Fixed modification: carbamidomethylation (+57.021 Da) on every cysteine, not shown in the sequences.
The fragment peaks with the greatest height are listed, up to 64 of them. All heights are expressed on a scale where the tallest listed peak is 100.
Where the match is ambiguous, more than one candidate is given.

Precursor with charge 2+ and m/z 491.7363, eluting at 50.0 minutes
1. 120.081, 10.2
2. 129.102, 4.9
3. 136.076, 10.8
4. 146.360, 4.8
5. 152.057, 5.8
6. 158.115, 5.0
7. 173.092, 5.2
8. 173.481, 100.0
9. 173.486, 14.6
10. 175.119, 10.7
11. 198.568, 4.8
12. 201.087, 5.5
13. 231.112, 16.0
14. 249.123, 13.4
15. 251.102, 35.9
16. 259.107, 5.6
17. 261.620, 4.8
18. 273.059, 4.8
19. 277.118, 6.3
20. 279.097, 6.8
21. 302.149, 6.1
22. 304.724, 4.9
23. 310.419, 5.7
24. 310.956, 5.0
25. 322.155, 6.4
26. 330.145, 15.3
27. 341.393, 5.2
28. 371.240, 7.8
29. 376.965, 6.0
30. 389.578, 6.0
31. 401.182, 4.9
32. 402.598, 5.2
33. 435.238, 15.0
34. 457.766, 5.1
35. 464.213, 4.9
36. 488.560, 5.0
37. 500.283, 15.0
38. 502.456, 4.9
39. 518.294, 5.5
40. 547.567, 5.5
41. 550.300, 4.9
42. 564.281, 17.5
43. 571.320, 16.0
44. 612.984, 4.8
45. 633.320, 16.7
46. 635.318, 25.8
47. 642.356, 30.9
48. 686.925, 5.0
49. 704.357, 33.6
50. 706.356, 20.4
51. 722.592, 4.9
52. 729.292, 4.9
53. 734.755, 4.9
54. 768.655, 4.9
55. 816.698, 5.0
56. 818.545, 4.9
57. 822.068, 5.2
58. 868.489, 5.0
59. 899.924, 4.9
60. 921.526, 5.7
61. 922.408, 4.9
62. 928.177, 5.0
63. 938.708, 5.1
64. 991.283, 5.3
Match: EFAAEIM[Oxidation]R
Estimated probability: 99%
Modifications: oxidation on M7
Molecular formula: C42H67N11O14S
Calculated monoisotopic mass: 981.4590 Da
Precursor error: -0.9 ppm
Intensity explained: 33%
Source protein: Uncharacterized protein (CHLRE_13g579550v5, A8HTQ3)
Neutral mass: 981.458 Da
Peak identities: 175.119 [y1 +R], 322.155 [y2 +M[Oxidation]], 435.238 [y3 +I], 564.281 [y4 +E], 635.318 [y5 +A], 706.356 [y6 +A], 277.118 [b2 +EF], 371.240 [y3-CH4SO], 500.283 [y4-CH4SO], 571.320 [y5-CH4SO], 642.356 [y6-CH4SO], 259.107 [b2-H2O], 330.145 [b3-H2O], 401.182 [b4-H2O], 249.123 [a2], 120.081 [immonium F]

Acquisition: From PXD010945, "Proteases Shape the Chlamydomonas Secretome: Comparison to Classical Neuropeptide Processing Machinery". The sample analysed here came from Chlamydomonas reinhardtii. Soluble secretome of mating Chlamydomonas reinhardtii gametes (plus and minus mixed) was analysed to find proteases and cleaved extracellular matrix proteins such as pherophorins. Proteins were fractionated by SDS-PAGE gel slices and identified by LC-MS/MS. Runs are replicate secretome preparations without a comparison between conditions. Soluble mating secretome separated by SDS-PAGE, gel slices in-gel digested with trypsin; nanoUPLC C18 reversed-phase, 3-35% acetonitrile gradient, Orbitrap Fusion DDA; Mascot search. The sample: material: soluble secretome of mating gametes; extract: SDS-PAGE gel slice, tryptic digest. The protease here was trypsin. Instrument: Orbitrap Fusion, HCD.